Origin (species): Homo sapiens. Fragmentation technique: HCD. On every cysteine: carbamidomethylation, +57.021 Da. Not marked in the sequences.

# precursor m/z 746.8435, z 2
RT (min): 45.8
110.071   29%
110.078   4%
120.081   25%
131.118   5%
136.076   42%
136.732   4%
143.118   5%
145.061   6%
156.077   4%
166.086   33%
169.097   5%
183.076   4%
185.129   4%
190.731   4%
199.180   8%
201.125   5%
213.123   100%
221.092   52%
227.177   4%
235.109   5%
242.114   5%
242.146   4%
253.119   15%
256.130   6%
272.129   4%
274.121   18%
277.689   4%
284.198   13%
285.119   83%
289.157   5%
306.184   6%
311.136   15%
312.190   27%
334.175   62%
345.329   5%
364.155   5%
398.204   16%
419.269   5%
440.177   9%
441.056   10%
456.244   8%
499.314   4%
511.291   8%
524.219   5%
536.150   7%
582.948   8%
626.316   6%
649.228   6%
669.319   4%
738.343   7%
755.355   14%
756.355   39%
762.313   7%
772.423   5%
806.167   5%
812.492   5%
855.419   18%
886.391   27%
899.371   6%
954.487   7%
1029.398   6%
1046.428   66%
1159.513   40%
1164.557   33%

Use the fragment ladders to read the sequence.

The precursor m/z of 746.8435 at charge 2+ translates to a neutral mass of 1491.672 Da.

y ions read from the C-terminal end; the starting point is water plus a proton (19.018):
y2 285.119: +266.101 = a mass that would fit E + H
y3 398.204: +113.085 = L/I
y4 511.291: +113.087 = L/I
y5 626.316: +115.025 = D
y6 755.355: +129.039 = E
y7 886.391: +131.036 = M
y8 1046.428: +160.037 = C(+57.02)
y9 1159.513: +113.085 = L/I
From the last y ion up to MH+: 333.17 = a mass that would fit F + W

b series, reading in from the N-terminus, initial value a proton (1.007):
b2 221.092: +220.085 = a mass that would fit G + Y
b3 334.175: +113.083 = L/I

These singly charged ions give only part of the sequence: <gap 220.085>LLCMEDLL<gap 266.101>. L is written for L/I.

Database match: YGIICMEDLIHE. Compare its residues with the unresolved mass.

220.085 Da is YG, whose residues add up to 220.085.
266.101 Da is HE, whose residues add up to 266.102.
The whole peptide comes to 1491.674 Da, against 1491.672 measured.

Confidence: 0.99
Annotation:
| m/z | ion |
|---|---|
| 110.07 | immonium H |
| 136.08 | immonium Y |
| 199.18 | internal-II-CO |
| 221.09 | b2 |
| 227.18 | internal-II |
| 274.12 | internal-IC |
| 284.20 | internal-GII |
| 285.12 | y2 |
| 306.18 | a3 |
| 334.18 | b3 |
| 398.20 | y3 |
| 511.29 | y4 |
| 536.15 | internal-CMED |
| 626.32 | y5 |
| 755.36 | y6 |
| 886.39 | y7 |
| 1046.43 | y8 |
| 1159.51 | y9 |